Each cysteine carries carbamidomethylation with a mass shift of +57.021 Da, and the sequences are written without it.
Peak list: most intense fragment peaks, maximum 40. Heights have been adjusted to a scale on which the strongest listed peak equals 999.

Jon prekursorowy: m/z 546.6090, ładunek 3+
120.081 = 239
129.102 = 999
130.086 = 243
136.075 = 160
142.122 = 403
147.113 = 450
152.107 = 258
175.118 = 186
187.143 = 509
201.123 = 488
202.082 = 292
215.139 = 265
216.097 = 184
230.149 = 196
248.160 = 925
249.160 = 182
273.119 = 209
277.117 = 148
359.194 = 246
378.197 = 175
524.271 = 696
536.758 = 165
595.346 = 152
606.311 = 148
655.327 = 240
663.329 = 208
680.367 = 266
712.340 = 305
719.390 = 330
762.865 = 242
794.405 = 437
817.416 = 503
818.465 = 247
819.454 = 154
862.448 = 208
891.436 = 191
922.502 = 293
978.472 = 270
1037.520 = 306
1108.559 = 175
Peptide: LTNSNADKNGVFETK - confident
Elemental formula: C69H112N20O26 | Precursor error: -0.3 ppm | Bond coverage: 11 of 14 | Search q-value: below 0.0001 | From protein: Glucosidase II subunit alpha (MEDL_10364, A0A8S3QER1) | Organism: Mytilus edulis | Order taken from the database: S4-N5, G10-V11, F12-E13
Interpreted peaks:
147.113  y1 +K
248.160  y2 +T
524.271  y4 +FE
680.367  y6 +GV
794.405  y7 +N
922.502  y8 +K
1037.520  y9 +D
1108.559  y10 +A
655.327  y12²⁺ +SN
712.340  y13²⁺ +N
762.865  y14²⁺ +T
215.139  b2 +LT
129.102  y1-H2O
130.086  y1-NH3
230.149  y2-H2O
359.194  y3-H2O
606.311  y5-NH3
663.329  y6-NH3
187.143  a2
202.082  internal NS
216.097  internal TN
273.119  internal SNA
277.117  internal FE
120.081  Imm-F

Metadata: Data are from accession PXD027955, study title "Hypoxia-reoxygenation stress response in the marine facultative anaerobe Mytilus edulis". Organism: Mytilus edulis. Proteins were cut into peptides with trypsin. Spectra from Q Exactive.